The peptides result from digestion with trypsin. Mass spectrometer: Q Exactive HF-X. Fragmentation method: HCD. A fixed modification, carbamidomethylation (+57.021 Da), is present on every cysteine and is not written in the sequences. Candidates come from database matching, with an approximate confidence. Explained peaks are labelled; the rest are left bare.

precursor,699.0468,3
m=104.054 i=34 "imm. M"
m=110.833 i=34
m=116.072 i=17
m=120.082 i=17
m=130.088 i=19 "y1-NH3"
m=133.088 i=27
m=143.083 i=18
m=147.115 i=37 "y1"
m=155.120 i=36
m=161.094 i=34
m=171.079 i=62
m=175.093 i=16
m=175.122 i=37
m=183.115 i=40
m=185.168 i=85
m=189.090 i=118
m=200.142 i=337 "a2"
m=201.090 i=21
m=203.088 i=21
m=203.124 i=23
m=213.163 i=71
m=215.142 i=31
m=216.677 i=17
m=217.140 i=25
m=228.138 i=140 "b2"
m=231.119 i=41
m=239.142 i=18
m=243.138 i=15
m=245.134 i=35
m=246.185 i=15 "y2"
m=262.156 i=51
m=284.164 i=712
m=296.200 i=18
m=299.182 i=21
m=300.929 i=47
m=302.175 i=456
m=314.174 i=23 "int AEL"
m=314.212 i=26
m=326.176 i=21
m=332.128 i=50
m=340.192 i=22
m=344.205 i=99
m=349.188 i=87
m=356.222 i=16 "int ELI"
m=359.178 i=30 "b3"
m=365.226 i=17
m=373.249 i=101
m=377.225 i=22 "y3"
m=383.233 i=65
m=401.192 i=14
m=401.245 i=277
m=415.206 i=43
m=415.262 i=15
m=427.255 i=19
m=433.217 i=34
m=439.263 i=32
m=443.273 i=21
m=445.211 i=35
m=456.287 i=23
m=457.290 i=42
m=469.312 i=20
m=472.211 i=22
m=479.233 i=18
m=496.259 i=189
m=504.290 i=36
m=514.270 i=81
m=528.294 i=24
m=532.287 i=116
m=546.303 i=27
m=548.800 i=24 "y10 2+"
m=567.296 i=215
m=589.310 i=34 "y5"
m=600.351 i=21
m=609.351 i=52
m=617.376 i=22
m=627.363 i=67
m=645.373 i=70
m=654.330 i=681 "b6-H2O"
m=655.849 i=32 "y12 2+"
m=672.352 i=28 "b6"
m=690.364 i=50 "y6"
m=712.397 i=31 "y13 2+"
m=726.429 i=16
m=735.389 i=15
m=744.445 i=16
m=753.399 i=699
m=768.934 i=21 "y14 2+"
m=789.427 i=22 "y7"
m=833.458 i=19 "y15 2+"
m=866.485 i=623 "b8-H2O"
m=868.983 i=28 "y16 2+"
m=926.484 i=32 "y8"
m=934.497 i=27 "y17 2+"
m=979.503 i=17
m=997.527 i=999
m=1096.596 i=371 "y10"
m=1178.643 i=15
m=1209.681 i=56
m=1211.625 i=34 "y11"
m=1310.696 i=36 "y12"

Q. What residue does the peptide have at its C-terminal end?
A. Lysine, written K.

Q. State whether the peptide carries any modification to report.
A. No.

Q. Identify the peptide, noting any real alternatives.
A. NIMAELIVDGIHVTPDMVK
Match confidence: 99%
Probably mixed in: STLVMLVSAFSSR (2+), giving y1 175.122, b2 189.090, y2 262.156, b3 302.175, y3 349.188, b4 401.245, y4 496.259, b5 532.287, y5 567.296, b6 645.373, b7 744.445, y7 753.399, y9 997.527, y11 1209.681